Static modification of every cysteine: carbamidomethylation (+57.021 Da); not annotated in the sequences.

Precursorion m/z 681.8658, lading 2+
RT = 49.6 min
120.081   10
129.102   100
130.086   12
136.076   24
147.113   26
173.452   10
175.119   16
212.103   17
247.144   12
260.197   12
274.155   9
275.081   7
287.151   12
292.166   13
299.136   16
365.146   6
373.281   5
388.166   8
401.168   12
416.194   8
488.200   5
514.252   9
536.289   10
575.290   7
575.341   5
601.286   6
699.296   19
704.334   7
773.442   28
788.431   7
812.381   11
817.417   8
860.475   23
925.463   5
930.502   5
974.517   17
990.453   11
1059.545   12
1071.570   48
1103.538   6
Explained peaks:
- y1-H2O, 129.102
- y1-NH3, 130.086
- Imm-Y, 136.076
- y1, 147.113
- internal PN, 212.103
- y2, 260.197
- b2-H2O, 274.155
- b2, 292.166
- internal PNS, 299.136
- y3, 373.281
- internal PTSD, 401.168
- internal PTSDI, 514.252
- y10 2+, 536.289
- y5, 575.341
- y7, 773.442
- y8, 860.475
- y9, 974.517
- b9, 990.453
- y10, 1071.570
- b10, 1103.538
Putative IDs:
1) KYPNSPTSDIIK (0.99)
Theoretical neutral mass: 1361.7191 Da; Explained intensity: 69%; Bonds covered: 8 of 11; Protein match: Tetratricopeptide repeat protein (HMPREF0397_1322, D5RDN7); Organism: Fusobacterium nucleatum; Precursor neutral mass: 1361.717 Da; Order taken from the database: K1-Y2, P6-T7, S8-D9

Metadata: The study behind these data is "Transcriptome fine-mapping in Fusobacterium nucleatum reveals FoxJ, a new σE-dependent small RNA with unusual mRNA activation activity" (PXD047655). The sample was obtained from Fusobacterium nucleatum subsp. nucleatum ATCC 23726. Experimental condition: strain: ATCC 23726; material: cells; genome: NZ_CP028109.1. Proteins were digested with trypsin. Acquisition: HCD on Orbitrap Fusion.